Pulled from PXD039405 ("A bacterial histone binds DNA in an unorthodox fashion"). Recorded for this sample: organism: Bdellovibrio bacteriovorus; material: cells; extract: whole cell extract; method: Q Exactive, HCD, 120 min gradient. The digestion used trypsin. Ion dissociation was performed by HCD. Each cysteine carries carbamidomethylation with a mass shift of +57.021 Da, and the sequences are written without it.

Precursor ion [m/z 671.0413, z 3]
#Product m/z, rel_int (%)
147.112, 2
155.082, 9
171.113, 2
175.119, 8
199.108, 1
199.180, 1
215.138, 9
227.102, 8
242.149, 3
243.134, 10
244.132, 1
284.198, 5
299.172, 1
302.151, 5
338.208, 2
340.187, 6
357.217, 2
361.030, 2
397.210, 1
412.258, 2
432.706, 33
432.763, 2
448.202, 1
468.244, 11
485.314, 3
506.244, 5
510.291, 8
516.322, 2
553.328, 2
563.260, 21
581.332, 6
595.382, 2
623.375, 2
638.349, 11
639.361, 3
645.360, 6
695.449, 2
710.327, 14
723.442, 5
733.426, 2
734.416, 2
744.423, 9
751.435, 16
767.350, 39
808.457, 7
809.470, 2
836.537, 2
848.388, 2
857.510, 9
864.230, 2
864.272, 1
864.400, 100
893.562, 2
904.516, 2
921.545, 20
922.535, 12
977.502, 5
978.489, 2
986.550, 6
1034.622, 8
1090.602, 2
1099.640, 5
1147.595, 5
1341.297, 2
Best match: no peptide assigned
Precursor neutral mass: 2010.102 Da